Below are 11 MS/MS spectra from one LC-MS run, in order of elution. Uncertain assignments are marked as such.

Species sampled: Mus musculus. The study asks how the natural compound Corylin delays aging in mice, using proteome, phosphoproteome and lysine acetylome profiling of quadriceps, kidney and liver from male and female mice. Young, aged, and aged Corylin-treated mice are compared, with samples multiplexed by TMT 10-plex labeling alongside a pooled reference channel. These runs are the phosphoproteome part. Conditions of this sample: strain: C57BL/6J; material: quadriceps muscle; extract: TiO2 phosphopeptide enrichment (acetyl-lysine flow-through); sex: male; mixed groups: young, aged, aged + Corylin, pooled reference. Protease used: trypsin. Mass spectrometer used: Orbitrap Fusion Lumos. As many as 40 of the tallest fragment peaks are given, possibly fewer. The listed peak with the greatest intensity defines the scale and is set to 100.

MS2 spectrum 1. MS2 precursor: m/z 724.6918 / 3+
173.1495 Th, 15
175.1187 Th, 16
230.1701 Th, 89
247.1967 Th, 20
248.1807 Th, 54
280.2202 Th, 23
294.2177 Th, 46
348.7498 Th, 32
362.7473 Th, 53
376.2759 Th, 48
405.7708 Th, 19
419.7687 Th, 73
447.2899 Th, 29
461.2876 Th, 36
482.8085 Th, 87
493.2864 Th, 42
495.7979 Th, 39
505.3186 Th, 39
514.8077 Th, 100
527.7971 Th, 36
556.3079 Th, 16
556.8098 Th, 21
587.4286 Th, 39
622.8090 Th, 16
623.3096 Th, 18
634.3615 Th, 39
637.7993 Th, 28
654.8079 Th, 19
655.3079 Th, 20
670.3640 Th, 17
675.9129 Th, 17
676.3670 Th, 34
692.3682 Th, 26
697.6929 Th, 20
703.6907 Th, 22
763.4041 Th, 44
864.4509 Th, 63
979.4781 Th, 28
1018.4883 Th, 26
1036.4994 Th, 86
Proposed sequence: (+229.16)-K(+229.16)HNM(+15.99)C(+45.99)GDTEEEK(+229.16) as its M+2 isotope (almost certain)
Bond coverage: 11 of 11
Ion assignments: {"intact tag": 230.1701, "b1++": 294.2177, "b2++": 362.7473, "y1": 376.2759, "b3++": 419.7687, "b4++": 493.2864, "y2": 505.3186, "b1": 587.4286, "y3": 634.3615, "y4": 763.4041, "y5": 864.4509, "y6": 979.4781, "y7-H2O": 1018.4883, "y7": 1036.4994}

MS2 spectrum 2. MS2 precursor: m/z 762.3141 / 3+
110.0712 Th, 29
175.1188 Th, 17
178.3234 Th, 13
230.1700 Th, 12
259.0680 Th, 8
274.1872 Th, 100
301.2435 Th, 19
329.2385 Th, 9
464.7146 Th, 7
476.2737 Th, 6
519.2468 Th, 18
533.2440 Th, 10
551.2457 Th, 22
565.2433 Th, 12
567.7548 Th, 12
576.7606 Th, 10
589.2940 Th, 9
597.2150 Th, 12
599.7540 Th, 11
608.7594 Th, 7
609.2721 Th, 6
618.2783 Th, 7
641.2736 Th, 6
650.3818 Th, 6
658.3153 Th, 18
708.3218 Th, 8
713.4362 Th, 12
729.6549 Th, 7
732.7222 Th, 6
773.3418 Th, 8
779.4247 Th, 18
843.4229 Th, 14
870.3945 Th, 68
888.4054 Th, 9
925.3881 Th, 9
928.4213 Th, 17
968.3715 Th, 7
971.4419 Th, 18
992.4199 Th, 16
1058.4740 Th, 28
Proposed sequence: (+229.16)-VM(+15.99)HTQC(+45.99)HSTPDS(+79.97)AEDVR as its M+1 isotope (more likely than not) or (+229.16)-VM(+15.99)HTQ(+0.98)C(+45.99)HS(+79.97)TPDSAEDVR (less likely)
Ion assignments for the leading candidate: {"imm H": 110.0712, "y1": 175.1188, "intact tag": 230.1700, "y2": 274.1872, "a1": 301.2435, "b1": 329.2385, "b2": 476.2737, "y5": 589.2940, "b8-NH3++": 599.7540, "b4-CH4SO": 650.3818, "y6-H3PO4": 658.3153, "y7-H3PO4": 773.3418, "y8-H3PO4": 870.3945, "y8": 968.3715, "y9-H3PO4": 971.4419, "y10-H3PO4": 1058.4740}

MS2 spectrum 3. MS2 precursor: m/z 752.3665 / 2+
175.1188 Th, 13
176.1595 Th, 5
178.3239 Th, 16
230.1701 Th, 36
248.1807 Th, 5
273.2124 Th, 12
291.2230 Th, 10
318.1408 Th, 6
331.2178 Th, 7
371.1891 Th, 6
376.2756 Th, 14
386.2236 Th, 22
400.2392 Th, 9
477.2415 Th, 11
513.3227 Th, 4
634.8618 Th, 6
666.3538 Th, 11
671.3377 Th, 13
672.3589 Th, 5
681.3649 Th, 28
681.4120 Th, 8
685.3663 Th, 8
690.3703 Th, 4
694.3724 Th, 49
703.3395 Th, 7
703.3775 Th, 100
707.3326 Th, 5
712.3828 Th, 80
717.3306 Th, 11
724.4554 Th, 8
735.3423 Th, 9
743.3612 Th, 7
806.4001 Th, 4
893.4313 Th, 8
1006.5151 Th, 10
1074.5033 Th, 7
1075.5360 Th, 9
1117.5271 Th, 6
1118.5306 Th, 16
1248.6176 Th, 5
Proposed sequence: (+229.16)-TS(+79.97)LSVTEGSGTR (almost certain)
Bond coverage: 7 of 11
Ion assignments: {"y1": 175.1188, "intact tag": 230.1701, "b1": 331.2178, "b2-H3PO4": 400.2392, "y5": 477.2415, "b3-H3PO4": 513.3227, "p-H3PO4++": 703.3775, "y7": 707.3326, "p-H2O++": 743.3612, "y8": 806.4001, "y9": 893.4313, "y10": 1006.5151, "y11-H3PO4": 1075.5360}

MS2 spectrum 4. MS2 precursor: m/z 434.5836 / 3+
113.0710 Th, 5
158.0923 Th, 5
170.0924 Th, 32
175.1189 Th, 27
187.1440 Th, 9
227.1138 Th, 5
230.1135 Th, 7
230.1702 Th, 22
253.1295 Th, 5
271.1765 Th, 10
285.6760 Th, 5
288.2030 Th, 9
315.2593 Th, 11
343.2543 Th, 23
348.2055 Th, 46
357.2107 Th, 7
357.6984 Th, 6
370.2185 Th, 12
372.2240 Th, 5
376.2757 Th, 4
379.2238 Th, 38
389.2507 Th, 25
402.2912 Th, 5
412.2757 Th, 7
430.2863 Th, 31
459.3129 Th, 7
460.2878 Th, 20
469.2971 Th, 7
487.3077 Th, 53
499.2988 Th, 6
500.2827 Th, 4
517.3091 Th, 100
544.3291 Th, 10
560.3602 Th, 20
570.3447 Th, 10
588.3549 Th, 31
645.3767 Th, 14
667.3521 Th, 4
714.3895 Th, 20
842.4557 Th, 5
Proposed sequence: (+229.16)-LSGTGS(-18.01)AGATIR (more likely than not) or (+229.16)-LSGT(-18.01)GSAGATIR (less likely)
Ion assignments for the leading candidate: {"y1-NH3": 158.0923, "y1": 175.1189, "int GAT": 230.1135, "intact tag": 230.1702, "y2-NH3": 271.1765, "y2": 288.2030, "a1": 315.2593, "b1": 343.2543, "y8++": 357.6984, "y3-NH3": 372.2240, "y3": 389.2507, "a2": 402.2912, "b2-H2O": 412.2757, "b2": 430.2863, "a3": 459.3129, "y4": 460.2878, "b3-H2O": 469.2971, "b3": 487.3077, "y5-H2O": 499.2988, "y5-NH3": 500.2827, "y5": 517.3091, "a4": 560.3602, "b4-H2O": 570.3447, "b4": 588.3549, "b5": 645.3767, "b8": 842.4557}

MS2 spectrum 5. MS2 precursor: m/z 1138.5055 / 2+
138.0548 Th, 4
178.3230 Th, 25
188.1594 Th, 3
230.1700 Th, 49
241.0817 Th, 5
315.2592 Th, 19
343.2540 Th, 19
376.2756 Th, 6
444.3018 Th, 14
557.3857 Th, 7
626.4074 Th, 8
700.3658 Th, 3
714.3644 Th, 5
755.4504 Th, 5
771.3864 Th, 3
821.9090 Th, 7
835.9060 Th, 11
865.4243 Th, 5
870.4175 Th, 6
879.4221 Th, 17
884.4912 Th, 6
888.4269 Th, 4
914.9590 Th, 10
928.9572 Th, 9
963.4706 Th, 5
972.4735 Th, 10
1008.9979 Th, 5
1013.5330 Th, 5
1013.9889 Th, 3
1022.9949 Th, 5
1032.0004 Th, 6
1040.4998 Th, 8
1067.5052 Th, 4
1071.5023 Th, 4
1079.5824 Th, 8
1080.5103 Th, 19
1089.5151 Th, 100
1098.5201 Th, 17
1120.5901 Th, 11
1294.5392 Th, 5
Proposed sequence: (+229.16)-ITLS(+79.97)EEEREENESVSTD (highly likely)
Bond coverage: 4 of 16
Ion assignments: {"intact tag": 230.1700, "a1": 315.2592, "b1": 343.2540, "b2": 444.3018, "b3": 557.3857, "b4-H3PO4": 626.4074, "b10-H3PO4++": 714.3644, "b5-H3PO4": 755.4504, "b11-H3PO4++": 771.3864, "b12-H3PO4++": 835.9060, "b13-H3PO4++": 879.4221, "b6-H3PO4": 884.4912, "b14-H3PO4++": 928.9572, "b15-H3PO4++": 972.4735, "b7-H3PO4": 1013.5330, "b16-H3PO4++": 1022.9949, "p-H3PO4++": 1089.5151, "y11": 1294.5392}

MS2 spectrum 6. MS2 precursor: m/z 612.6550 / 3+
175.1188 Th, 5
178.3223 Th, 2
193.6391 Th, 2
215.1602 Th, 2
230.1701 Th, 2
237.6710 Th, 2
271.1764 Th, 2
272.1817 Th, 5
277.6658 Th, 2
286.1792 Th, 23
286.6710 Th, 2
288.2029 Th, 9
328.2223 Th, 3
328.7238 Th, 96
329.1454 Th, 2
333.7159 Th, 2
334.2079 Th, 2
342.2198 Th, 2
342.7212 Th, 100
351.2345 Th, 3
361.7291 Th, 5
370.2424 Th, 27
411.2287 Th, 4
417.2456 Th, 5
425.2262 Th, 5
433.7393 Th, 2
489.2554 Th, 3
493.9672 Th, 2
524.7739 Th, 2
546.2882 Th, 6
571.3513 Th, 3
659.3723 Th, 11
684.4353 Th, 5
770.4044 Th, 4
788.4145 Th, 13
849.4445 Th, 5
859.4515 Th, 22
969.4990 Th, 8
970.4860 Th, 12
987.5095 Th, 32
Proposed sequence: (+229.16)-RS(+79.97)LRPEEIEELR (highly likely)
Bond coverage: 7 of 11
Ion assignments: {"y1": 175.1188, "b1++": 193.6391, "intact tag": 230.1701, "y2-NH3": 271.1764, "y2": 288.2029, "y3": 417.2456, "b6++": 524.7739, "y4": 546.2882, "y5": 659.3723, "y6-H2O": 770.4044, "y6": 788.4145}

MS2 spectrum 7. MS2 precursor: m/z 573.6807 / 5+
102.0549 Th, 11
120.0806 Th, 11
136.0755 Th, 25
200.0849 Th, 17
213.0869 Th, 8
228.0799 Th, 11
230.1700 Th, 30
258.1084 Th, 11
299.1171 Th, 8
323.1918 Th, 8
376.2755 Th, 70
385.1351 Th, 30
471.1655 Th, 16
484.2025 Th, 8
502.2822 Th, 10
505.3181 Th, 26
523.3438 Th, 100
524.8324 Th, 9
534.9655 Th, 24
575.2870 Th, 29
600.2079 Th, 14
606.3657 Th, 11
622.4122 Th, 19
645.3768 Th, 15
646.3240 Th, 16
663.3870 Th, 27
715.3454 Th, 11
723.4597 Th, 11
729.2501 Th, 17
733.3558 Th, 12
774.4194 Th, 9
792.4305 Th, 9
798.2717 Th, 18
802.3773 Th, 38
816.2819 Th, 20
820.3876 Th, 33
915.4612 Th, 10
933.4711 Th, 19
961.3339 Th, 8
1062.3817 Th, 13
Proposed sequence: (+229.16)-SEEASSLPN(+0.98)GDVAGEAEGAAEGTEK(+229.16) (more likely than not) or (+229.16)-SEEASSLPNGDVAGEAEGAAEGTEK(+229.16) as its M+1 isotope (less likely)
Ion assignments for the leading candidate: {"imm E": 102.0549, "int PN(+0.98)": 213.0869, "intact tag": 230.1700, "int AGE": 258.1084, "y4-H2O++": 323.1918, "y1": 376.2755, "int PN(+0.98)GD": 385.1351, "int PN(+0.98)GDV": 484.2025, "y2": 505.3181, "b3": 575.2870, "y3": 606.3657, "y4-H2O": 645.3768, "b4": 646.3240, "y4": 663.3870, "b5-H2O": 715.3454, "b5": 733.3558, "y5-H2O": 774.4194, "y5": 792.4305, "b6-H2O": 802.3773, "b6": 820.3876, "b7-H2O": 915.4612, "b7": 933.4711}

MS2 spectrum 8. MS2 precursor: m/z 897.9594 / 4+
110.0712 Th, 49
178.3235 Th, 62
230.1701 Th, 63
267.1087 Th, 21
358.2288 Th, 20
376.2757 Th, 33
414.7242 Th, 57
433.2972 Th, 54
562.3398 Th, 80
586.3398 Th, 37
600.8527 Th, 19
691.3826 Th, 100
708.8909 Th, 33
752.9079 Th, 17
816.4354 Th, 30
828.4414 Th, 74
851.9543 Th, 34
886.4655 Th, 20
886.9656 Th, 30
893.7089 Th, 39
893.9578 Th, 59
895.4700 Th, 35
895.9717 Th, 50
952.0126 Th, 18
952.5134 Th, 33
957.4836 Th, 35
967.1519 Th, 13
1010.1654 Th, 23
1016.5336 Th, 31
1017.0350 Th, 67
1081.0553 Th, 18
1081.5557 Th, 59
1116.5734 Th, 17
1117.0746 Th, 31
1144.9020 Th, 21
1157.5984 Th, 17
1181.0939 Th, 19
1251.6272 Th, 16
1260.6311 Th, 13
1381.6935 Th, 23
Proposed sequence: (+229.16)-QIDQEK(+229.16)SESQASLEEAEASLEHEEGK(+229.16) (more likely than not)
Ion assignments: {"imm H": 110.0712, "intact tag": 230.1701, "int EH": 267.1087, "b1": 358.2288, "y1": 376.2757, "y5++": 414.7242, "y2": 433.2972, "y3": 562.3398, "b3": 586.3398, "b6++": 600.8527, "y4": 691.3826, "b8++": 708.8909, "b10++": 816.4354, "y5": 828.4414, "b11++": 851.9543, "b12-H2O++": 886.4655, "b12-H2O++ iso1": 886.9656, "p-NH3++++": 893.7089, "p-NH3++++ iso1": 893.9578, "b12++": 895.4700, "b12++ iso1": 895.9717, "b13++": 952.0126, "b13++ iso1": 952.5134, "y6": 957.4836, "b14++": 1016.5336, "b14++ iso1": 1017.0350, "b15++": 1081.0553, "b16++": 1116.5734, "b16++ iso1": 1117.0746, "y8": 1157.5984, "b17++": 1181.0939, "b19-NH3++": 1251.6272}

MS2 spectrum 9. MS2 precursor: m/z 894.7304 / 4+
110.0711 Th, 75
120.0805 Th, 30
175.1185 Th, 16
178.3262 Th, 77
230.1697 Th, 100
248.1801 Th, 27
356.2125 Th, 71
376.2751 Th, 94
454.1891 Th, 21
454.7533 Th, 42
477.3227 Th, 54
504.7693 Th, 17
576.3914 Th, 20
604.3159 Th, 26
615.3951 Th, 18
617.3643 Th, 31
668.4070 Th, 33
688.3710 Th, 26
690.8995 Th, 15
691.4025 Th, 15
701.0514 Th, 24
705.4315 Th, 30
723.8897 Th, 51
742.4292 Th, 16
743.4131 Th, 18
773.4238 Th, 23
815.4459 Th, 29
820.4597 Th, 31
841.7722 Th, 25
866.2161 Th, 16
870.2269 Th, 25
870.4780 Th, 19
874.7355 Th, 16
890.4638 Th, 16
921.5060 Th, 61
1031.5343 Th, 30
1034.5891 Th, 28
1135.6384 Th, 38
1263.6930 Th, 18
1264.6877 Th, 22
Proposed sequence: (+229.16)-GS(+79.97)PK(+229.16)PAAVEAVTAAGSQ(+0.98)HIQTLTDEVTK(+229.16) as its M+1 isotope (about even) or (+229.16)-GS(+79.97)PK(+229.16)PAAVEAVTAAGSQHIQTLTDEVTK(+229.16) as its M+2 isotope (about even) or (+229.16)-GS(+79.97)PK(+229.16)PAAVEAVTAAGSQHIQ(+0.98)TLTDEVTK(+229.16) as its M+1 isotope (less likely)
Ion assignments for the leading candidate: {"imm H": 110.0711, "intact tag": 230.1697, "b2-H3PO4": 356.2125, "y1": 376.2751, "b2": 454.1891, "b4++": 454.7533, "y2": 477.3227, "y3": 576.3914, "b9++": 688.3710, "y4": 705.4315, "b10++": 723.8897, "b11++": 773.4238, "y5": 820.4597, "y6": 921.5060, "b17++": 1031.5343, "y7": 1034.5891, "y8": 1135.6384, "y9": 1263.6930, "y9 iso1": 1264.6877}

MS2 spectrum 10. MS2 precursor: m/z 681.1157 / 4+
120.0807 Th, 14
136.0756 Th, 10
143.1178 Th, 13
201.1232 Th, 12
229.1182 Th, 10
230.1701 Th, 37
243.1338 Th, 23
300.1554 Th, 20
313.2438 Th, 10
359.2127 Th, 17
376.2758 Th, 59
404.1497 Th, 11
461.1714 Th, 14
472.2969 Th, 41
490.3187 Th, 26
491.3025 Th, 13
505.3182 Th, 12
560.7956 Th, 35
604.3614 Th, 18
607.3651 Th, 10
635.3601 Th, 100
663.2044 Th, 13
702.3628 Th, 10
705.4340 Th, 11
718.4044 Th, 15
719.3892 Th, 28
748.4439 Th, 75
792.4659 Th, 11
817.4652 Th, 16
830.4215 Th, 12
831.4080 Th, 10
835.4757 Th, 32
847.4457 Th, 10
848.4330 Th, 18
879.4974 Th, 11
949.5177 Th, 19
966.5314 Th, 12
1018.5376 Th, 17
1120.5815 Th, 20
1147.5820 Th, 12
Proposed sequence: (+229.16)-ELYLSNNGIEVIEGLEN(+0.98)NNK(+229.16) (highly likely) or (+229.16)-ELYLSNNGIEVIEGLENNN(+0.98)K(+229.16) (less likely)
Bond coverage: 14 of 19
Ion assignments for the leading candidate: {"imm Y": 136.0756, "int LS": 201.1232, "int EV": 229.1182, "intact tag": 230.1701, "int IE": 243.1338, "int GIE": 300.1554, "b1": 359.2127, "y1": 376.2758, "b2": 472.2969, "y2": 490.3187, "y3": 604.3614, "a3": 607.3651, "b3": 635.3601, "y4-NH3": 702.3628, "y4": 719.3892, "b4": 748.4439, "b5-H2O": 817.4652, "y5-H2O": 830.4215, "y5-NH3": 831.4080, "b5": 835.4757, "y5": 848.4330, "b6": 949.5177, "y7": 1018.5376, "b8": 1120.5815, "y8": 1147.5820}

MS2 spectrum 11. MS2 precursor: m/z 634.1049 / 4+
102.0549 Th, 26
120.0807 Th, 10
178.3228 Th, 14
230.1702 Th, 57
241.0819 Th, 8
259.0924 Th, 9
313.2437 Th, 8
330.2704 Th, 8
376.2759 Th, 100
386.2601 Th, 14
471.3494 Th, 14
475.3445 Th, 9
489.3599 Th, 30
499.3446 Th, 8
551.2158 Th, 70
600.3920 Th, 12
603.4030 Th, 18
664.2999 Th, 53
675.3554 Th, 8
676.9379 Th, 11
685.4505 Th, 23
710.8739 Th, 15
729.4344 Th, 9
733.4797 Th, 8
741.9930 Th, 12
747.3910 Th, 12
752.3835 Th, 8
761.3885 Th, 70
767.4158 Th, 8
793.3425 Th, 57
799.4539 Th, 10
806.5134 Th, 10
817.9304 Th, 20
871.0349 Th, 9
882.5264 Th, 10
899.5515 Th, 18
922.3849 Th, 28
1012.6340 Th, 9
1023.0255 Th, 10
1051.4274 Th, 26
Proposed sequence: (+229.16)-C(+45.99)GDLEEELK(+229.16)IVT(-18.01)NNLK(+229.16) (highly likely)
Bond coverage: 11 of 15
Ion assignments: {"imm E": 102.0549, "intact tag": 230.1702, "int EE-H2O": 241.0819, "int EE": 259.0924, "y1": 376.2759, "y2-H2O": 471.3494, "y2": 489.3599, "b3": 551.2158, "int ELK(+229.16)": 600.3920, "y3": 603.4030, "b4": 664.2999, "y8-NH3++": 676.9379, "y8++": 685.4505, "int EELK(+229.16)": 729.4344, "y9-NH3++": 733.4797, "y9++": 741.9930, "b9-H2O++": 752.3835, "b9++": 761.3885, "b5": 793.3425, "y10++": 806.5134, "b10++": 817.9304, "y11++": 871.0349, "y6-NH3": 882.5264, "y6": 899.5515, "b6": 922.3849, "y7": 1012.6340, "b14++": 1023.0255, "b7": 1051.4274}